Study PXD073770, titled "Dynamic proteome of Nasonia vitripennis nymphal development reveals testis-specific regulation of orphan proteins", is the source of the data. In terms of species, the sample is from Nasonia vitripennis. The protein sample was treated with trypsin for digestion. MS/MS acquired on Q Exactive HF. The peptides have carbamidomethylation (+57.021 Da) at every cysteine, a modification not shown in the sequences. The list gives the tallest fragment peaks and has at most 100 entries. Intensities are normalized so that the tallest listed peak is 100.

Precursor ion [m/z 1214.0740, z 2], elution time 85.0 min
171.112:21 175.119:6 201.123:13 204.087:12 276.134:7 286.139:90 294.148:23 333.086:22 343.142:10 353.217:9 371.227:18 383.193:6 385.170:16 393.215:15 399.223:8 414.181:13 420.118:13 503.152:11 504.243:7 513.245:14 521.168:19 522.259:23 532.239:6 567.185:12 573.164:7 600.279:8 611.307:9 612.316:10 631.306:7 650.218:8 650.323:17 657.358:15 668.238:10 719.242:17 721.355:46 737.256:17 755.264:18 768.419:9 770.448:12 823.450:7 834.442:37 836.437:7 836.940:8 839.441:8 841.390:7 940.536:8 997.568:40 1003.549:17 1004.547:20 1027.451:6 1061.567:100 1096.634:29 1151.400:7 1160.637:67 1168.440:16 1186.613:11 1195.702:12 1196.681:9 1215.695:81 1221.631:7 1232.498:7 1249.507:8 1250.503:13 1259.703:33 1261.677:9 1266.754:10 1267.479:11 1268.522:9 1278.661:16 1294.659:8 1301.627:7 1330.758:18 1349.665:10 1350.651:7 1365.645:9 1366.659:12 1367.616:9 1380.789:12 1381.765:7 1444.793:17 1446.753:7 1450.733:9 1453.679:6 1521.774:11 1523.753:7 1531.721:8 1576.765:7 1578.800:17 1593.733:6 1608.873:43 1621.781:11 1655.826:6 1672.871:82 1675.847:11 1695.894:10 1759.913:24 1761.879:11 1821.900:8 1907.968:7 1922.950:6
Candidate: TSCGDFSPMNAVVGGIIAQEVM[Oxidation]K
Match probability: 0.99
PTMs: oxidation on M22
Chemical formula: C102H167N27O35S3
Error: +2.2 ppm
Bond coverage: 15 of 22
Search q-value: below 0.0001
Order taken from the database: T1-D5, P8-M9, G15-I16, M22-K23
Ion assignments: y2 +M[Oxidation]K 294.148 | y3 +V 393.215 | y4 +E 522.259 | y5 +Q 650.323 | y6 +A 721.355 | y7 +I 834.442 | y9 +GI 1004.547 | y10 +G 1061.567 | y11 +V 1160.637 | y12 +V 1259.703 | y13 +A 1330.758 | y14 +N 1444.793 | y16 +PM 1672.871 | y16²⁺ 836.940 | y17 +S 1759.913 | b5 521.168 | b6 +F 668.238 | b7 +S 755.264 | b11 1168.440 | b16 1593.733 | y4-H2O 504.243 | y10-CH4SO 997.568 | y11-CH4SO 1096.634 | y12-CH4SO 1195.702 | y13-NH3²⁺ 657.358 | y14-CH4SO 1380.789 | y16-CH4SO 1608.873 | y16-NH3 1655.826 | b5-H2O 503.152 | b6-H2O 650.218 | b7-H2O 737.256 | b11-NH3 1151.400 | b12-H2O 1249.507 | b12-NH3 1250.503 | internal-AV 171.112 | internal-CGD 333.086 | internal-PMN 343.142 | internal-PMNA 414.181 | internal-SCGD 420.118 | internal-PMNAVV 612.316